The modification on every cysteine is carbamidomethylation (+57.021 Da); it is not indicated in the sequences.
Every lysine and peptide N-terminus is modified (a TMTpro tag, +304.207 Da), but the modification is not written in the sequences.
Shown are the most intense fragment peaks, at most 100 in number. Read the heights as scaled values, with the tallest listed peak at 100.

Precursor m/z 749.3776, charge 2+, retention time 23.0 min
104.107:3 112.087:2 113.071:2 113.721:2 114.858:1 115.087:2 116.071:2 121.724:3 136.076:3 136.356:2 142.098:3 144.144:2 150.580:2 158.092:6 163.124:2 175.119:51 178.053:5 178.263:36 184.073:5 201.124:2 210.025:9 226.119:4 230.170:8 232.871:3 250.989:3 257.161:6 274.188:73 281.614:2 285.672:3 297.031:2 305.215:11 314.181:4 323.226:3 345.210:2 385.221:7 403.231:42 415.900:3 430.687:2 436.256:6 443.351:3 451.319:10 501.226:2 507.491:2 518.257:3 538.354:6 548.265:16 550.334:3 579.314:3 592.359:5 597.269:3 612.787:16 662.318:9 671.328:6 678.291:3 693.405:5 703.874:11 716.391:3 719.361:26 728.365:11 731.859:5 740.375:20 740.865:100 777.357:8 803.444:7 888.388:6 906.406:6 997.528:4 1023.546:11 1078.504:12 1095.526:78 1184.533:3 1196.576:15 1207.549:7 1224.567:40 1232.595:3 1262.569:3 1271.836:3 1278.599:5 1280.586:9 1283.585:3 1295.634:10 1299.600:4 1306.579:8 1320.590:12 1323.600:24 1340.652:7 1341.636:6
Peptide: MREVCDEVR
Estimated confidence: confident
Next best: -
Modified residues: only the fixed ones; Formula: C54[13C]7H105N17[15N]2O20S2; Calculated monoisotopic mass: 1496.7400 Da; Protein: Serine hydroxymethyltransferase, mitochondrial (Shmt2, Q9CZN7); Order not shown by the fragments: none
What each peak is:
| m/z | ion |
|---|---|
| 112.09 | imm R-NH3 |
| 158.09 | y1-NH3+ |
| 175.12 | y1+ |
| 257.16 | y2-NH3+ |
| 274.19 | y2+ |
| 305.22 | intact tag |
| 385.22 | y3-H2O+ |
| 403.23 | y3+ |
| 436.26 | b1+ |
| 501.23 | y4-NH3+ |
| 518.26 | y4+ |
| 548.27 | b6++ |
| 592.36 | b2+ |
| 612.79 | b7++ |
| 662.32 | b8++ |
| 678.29 | y5+ |
| 693.41 | a3+ |
| 740.38 | prec-H2O++ |
| 740.87 | prec-NH3++ |
| 777.36 | y6+ |
| 803.44 | b4-NH3+ |
| 888.39 | y7-H2O+ |
| 906.41 | y7+ |
| 1078.50 | b6-NH3+ |
| 1095.53 | b6+ |
| 1196.58 | a7+ |
| 1207.55 | b7-NH3+ |
| 1224.57 | b7+ |

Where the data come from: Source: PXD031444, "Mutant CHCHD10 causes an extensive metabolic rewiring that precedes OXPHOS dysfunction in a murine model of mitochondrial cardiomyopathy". The biological material was derived from Mus musculus. The sample: material: heart. Proteins were proteolysed with trypsin. Acquired on Orbitrap Fusion Lumos with HCD.